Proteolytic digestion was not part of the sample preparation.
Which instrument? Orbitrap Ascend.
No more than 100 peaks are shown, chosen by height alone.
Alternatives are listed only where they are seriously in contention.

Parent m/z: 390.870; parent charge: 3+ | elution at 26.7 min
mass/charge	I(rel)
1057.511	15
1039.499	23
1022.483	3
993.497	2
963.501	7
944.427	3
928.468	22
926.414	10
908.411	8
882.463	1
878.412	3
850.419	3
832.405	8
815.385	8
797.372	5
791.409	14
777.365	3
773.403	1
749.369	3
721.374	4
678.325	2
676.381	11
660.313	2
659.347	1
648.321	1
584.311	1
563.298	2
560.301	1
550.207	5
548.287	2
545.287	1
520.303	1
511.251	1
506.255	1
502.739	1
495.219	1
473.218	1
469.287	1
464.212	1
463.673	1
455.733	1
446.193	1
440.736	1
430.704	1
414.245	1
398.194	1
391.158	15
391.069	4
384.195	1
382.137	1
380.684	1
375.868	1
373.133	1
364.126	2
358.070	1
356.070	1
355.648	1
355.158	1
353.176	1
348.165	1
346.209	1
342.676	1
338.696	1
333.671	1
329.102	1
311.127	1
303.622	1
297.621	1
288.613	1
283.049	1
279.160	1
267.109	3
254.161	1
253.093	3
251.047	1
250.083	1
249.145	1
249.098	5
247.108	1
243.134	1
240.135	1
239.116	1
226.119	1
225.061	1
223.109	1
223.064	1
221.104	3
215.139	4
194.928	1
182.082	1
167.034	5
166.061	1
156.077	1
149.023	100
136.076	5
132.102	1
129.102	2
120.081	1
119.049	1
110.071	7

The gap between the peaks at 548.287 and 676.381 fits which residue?
The observed gap, 128.094, agrees with the residue mass of lysine (K), 128.095.

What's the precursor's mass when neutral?
1169.588 Da. Working: subtract the proton mass 1.00728 from the m/z, then multiply by 3.

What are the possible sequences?
#1 IEHDKREMI [0.99]

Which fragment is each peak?
110.071 [Imm-H], 132.102 [y1], 215.139 [a2], 243.134 [b2], 338.696 [y5^2+], 353.176 [y8^3+], 364.126 [int. EHD-H2O], 382.137 [int. EHD], 414.245 [int. KRE], 455.733 [y7-H2O^2+], 495.219 [b4], 511.251 [b8-H2O^2+], 545.287 [int. KREM], 548.287 [y4], 676.381 [y5], 773.403 [y6-H2O], 791.409 [y6], 928.468 [y7], 1022.483 [b8-NH3], 1039.499 [b8], 1057.511 [y8]